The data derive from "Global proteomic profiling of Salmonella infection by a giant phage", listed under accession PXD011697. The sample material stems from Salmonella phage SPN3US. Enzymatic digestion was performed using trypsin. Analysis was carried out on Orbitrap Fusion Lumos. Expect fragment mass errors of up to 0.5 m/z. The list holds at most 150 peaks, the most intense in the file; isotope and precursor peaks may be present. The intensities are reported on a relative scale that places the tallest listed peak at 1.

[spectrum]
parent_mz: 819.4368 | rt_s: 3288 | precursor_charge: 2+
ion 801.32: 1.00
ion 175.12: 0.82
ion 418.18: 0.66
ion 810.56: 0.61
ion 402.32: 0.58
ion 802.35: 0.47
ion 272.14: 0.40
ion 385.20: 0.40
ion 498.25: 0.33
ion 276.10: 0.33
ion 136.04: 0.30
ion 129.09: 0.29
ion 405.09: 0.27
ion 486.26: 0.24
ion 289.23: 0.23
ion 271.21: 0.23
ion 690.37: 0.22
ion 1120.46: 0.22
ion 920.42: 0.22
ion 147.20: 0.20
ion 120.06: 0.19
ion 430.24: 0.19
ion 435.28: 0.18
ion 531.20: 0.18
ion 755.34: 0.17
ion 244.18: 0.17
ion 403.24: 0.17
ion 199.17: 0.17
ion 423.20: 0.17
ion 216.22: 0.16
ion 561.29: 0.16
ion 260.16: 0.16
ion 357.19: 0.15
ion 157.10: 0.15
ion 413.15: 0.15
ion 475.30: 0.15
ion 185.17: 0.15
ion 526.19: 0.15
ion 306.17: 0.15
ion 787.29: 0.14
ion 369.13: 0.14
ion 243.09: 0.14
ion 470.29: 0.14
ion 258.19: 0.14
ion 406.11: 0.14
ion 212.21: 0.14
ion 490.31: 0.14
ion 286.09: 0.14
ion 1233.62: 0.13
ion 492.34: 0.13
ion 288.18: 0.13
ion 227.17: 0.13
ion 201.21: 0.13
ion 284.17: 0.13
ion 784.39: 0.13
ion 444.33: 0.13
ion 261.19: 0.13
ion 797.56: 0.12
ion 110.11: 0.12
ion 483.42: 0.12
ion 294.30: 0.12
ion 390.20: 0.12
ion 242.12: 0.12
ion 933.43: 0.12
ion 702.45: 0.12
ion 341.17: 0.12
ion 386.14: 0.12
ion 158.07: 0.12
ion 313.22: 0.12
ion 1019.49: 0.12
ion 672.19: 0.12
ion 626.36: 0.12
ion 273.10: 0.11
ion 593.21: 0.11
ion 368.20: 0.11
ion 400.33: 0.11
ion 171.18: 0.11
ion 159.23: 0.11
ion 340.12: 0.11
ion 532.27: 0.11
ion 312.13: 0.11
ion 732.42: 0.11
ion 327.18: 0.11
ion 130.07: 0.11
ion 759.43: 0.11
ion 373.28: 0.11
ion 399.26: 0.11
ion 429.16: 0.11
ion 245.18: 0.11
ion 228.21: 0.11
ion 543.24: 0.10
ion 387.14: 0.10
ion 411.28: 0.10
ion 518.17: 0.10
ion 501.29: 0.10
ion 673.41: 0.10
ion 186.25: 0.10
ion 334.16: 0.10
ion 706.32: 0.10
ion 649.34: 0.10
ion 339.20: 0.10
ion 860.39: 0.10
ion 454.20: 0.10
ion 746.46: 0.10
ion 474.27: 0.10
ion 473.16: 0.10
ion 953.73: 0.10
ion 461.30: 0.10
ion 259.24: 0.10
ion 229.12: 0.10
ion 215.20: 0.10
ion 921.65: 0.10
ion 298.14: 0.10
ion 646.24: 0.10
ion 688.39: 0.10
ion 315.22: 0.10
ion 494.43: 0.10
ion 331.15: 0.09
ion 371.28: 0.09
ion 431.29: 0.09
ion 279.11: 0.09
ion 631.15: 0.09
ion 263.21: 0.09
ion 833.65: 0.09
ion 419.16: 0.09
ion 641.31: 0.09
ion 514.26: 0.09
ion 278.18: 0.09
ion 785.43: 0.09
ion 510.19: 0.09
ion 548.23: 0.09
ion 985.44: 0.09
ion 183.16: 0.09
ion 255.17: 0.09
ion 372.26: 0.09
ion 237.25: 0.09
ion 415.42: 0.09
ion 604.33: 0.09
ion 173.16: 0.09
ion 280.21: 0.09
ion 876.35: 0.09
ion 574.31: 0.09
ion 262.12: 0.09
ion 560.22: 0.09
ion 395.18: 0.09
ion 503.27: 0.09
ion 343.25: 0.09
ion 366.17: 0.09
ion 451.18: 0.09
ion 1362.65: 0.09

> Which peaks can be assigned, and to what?
801.32 is b_7-H2O | 175.12 is y_1 | 810.56 is precursor-H2O^2 | 802.35 is b_7-H2O isotope | 276.10 is y_2 or b_2 | 405.09 is b_3 | 690.37 is y_6 | 1120.46 is y_10 | 920.42 is y_8 | 120.06 is imm F | 357.19 is y_3-H2O | 157.10 is y_1-H2O | 1233.62 is y_11 | 1019.49 is y_9 | 593.21 is y_5 | 518.17 is b_4 | 1362.65 is y_12 or b_12

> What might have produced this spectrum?
M(+15.99)KEITVTEPAFVTR, fairly confident, 90%

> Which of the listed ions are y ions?
y1, y5, y6, y8, y9, y10 and y11.